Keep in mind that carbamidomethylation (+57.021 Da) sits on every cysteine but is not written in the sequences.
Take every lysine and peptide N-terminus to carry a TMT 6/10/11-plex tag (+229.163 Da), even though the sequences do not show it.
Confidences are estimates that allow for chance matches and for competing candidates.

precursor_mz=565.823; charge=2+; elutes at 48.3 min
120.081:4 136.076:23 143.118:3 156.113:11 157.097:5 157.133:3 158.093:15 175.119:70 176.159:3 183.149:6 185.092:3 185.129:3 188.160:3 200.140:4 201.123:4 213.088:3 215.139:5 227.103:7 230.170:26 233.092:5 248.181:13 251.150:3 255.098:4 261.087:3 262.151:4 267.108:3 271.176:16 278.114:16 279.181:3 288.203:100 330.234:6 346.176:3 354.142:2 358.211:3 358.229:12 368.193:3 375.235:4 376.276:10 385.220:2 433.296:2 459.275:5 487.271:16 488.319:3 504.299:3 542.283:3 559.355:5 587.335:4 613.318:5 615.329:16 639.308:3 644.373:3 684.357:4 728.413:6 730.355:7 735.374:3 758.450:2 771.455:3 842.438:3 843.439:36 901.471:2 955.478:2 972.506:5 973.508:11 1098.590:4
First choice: QEQIDIR, near certain
Mods: only the fixed ones
Bond coverage: 6 of 6
From protein: Tomoregulin-1 (Tmeff1, Q6PFE7)
Observed mass: 1129.631 Da
Residues the ladder does not order: none
Explained peaks: 288.203: y2, 175.119: y1, 843.439: b5, 230.170: cleaved tag, 615.329: b3, 487.271: b2, 271.176: y2-NH3, 158.093: y1-NH3, 358.229: b1, 728.413: b4, 330.234: a1, 459.275: a2, 587.335: a3, 644.373: y5, 385.220: y3-H2O

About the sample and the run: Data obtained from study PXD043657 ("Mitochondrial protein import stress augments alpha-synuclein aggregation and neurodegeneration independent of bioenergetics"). The sample derives from Mus musculus. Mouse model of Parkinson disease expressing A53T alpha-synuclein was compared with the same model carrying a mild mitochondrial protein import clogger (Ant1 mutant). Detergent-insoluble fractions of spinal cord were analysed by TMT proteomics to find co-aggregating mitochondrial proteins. Conditions of this sample: material: spinal cord, Triton X-100 insoluble fraction; extract: 0.5% Triton X-100 insoluble fraction. Digested with trypsin. MS instrument: Orbitrap Fusion Lumos.